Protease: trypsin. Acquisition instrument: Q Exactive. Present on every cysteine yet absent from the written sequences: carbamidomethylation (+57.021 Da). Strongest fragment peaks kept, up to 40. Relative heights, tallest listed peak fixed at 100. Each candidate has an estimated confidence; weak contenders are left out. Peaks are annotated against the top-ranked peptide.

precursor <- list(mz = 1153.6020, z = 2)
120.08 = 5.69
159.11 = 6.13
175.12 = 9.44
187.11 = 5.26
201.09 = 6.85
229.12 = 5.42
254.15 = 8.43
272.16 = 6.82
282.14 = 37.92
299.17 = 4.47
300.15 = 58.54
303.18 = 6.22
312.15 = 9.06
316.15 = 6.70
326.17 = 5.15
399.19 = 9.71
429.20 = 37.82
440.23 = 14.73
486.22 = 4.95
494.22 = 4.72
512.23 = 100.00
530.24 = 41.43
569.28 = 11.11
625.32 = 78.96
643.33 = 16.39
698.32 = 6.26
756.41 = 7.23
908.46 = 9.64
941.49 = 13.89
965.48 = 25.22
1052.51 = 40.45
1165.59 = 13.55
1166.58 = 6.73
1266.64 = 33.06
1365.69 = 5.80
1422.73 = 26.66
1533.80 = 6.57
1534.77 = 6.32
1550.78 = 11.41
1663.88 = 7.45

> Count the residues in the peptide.
Peptide length = 21 residues.

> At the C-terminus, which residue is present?
The residue is arginine (R).

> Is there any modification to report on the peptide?
Yes, as follows: acetylation on the N-terminus.

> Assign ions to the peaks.
m/z 159.11: internal SV-CO
m/z 175.12: y1
m/z 187.11: internal SV
m/z 201.09: b2
m/z 229.12: internal VE
m/z 272.16: a3
m/z 282.14: b3-H2O
m/z 299.17: internal LQG
m/z 300.15: b3
m/z 303.18: y2
m/z 316.15: internal SVE
m/z 429.20: b4
m/z 440.23: y3
m/z 512.23: b5-H2O
m/z 530.24: b5
m/z 569.28: y4
m/z 625.32: b6-H2O
m/z 643.33: b6
m/z 698.32: y5
m/z 756.41: b7
m/z 908.46: y7
m/z 941.49: b9
m/z 965.48: y8
m/z 1052.51: y9
m/z 1165.59: y10
m/z 1266.64: y11
m/z 1422.73: y13
m/z 1550.78: y14
m/z 1663.88: y15

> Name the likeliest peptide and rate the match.
[+42.0106]-ASVETLLQGVTISGPIEEHQR
Est. probability: 99%

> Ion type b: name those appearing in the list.
b2, b3, b4, b5, b6, b7 and b9.